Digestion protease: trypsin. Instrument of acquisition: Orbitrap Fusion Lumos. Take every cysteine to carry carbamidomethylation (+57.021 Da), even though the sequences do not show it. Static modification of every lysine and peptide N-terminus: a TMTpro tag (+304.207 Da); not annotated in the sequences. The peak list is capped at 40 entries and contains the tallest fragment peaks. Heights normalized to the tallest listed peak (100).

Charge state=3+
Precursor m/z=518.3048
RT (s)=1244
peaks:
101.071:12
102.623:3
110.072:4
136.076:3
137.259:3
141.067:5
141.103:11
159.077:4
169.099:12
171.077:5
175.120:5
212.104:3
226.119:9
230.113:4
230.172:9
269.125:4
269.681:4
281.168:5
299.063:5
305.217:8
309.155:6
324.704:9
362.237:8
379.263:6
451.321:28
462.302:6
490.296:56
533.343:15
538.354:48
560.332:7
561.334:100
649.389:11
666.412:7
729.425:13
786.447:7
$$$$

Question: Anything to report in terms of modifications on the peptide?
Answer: None to report.

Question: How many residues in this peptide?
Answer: The peptide is 10 residues long.

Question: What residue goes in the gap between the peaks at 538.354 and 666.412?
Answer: Gap: 128.058 | Match: glutamine (Q) | Residue mass: 128.059

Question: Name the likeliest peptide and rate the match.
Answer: GQAPAGTQSK
Posterior probability: 99%
Competing matches: none

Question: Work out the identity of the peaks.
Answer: immonium Q = 101.071, GT-H2O internal = 141.067, AP-CO internal = 141.103, GT internal = 159.077, AP internal = 169.099, TQ-H2O internal = 212.104, PAG internal = 226.119, TQ internal = 230.113, y2 2+ = 269.681, tag ion = 305.217, y3-H2O 2+ = 324.704, b1 = 362.237, y1 = 451.321, a2 = 462.302, b2 = 490.296, a3 = 533.343, y2 = 538.354, b3 = 561.334, y3-NH3 = 649.389, y3 = 666.412, b5 = 729.425, b6 = 786.447

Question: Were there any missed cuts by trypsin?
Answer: Zero missed sites.